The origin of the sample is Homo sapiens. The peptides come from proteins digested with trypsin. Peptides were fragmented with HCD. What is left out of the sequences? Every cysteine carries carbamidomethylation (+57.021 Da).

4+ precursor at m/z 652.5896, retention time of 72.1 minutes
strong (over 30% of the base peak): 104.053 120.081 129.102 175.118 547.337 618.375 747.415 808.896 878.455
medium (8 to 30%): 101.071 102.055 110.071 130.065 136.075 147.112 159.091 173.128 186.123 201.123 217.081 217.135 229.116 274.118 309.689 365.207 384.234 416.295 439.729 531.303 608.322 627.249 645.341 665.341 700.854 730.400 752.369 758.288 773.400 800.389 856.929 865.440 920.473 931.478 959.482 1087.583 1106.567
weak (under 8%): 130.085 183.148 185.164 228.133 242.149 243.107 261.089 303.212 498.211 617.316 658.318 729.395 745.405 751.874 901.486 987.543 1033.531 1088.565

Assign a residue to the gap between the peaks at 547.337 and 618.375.
With a residue mass of 71.037, alanine (A) matches the gap of 71.038.

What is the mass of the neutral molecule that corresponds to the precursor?
The calculation (m/z − 1.00728) × 4 returns 2606.329 Da.

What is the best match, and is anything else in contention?
1) RNLFNQWKQNATDIMEAMLKR, very high

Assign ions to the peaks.
808.896 = b13^2+; 747.415 = y6; 618.375 = y5; 104.053 = imm(M); 878.455 = y7; 120.081 = imm(F); 175.118 = y1; 547.337 = y4; 773.400 = b6; 159.091 = imm(W); 959.482 = b7; 102.055 = imm(E); 201.123 = int. DI-28; 101.071 = imm(Q); 800.389 = b13-17^2+; 416.295 = y3; 531.303 = b4; 865.440 = b14^2+; 439.729 = y7^2+; 665.341 = b10^2+; 384.234 = b3; 645.341 = b5; 309.689 = y5^2+; 856.929 = b14-17^2+; 1087.583 = b8; 700.854 = b11^2+; 608.322 = b9^2+; 1106.567 = y9; 365.207 = y6-18^2+; 229.116 = int. DI; 217.081 = int. TD; 752.369 = y13-17^2+; 243.107 = int. NQ; 745.405 = a6; 751.874 = y13-18^2+; 729.395 = y6-18; 261.089 = int. ME; 228.133 = int. NL; 303.212 = y2; 1088.565 = y9-18

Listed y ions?
y1, y2, y3, y4, y5, y6, y7 and y9.

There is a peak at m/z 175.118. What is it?
The signal at m/z 175.118 corresponds to y1, namely the last residue (R), charge 1+.

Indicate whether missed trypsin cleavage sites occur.
3, after R1, K8 and K20.